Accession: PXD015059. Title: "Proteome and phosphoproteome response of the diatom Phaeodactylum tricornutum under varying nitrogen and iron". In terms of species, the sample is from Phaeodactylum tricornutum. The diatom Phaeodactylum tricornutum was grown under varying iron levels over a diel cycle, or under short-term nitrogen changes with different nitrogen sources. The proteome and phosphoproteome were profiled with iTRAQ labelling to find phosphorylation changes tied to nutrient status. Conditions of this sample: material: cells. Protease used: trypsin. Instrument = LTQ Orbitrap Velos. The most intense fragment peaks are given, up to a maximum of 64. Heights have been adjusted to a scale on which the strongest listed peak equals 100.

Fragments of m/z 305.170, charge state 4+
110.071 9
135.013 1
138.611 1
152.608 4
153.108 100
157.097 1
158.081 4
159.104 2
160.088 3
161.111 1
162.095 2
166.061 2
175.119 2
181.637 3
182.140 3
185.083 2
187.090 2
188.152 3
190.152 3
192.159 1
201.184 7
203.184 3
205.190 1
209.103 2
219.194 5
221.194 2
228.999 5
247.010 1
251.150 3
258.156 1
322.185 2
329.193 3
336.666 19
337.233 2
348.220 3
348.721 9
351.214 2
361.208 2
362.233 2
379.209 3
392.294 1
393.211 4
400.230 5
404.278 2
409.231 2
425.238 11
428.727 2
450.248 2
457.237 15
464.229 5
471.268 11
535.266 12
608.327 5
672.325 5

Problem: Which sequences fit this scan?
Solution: (+304.21)-GAIHAAAM(+15.99)R
Probability correct: 90%

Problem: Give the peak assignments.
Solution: 110.071 is H immonium, 175.119 is y1+, 258.156 is y2-CH4SO+, 329.193 is y3-CH4SO+, 336.666 is y6++, 361.208 is y7-CH4SO++, 362.233 is b1+, 393.211 is y7++, 400.230 is y4-CH4SO+, 428.727 is y8++, 464.229 is y4+, 471.268 is y5-CH4SO+, 535.266 is y5+, 608.327 is y6-CH4SO+, 672.325 is y6+

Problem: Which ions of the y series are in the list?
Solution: y1, y4, y5, y6, y7 and y8.

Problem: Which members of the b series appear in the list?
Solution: b1.

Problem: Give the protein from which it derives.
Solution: Asparagine--tRNA ligase (PTTT1_LOCUS1633, A0A8J9X0Q3), residues 146 to 154.

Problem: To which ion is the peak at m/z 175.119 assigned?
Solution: At m/z 175.119: y1+, corresponding to the last residue (R), charge 1+.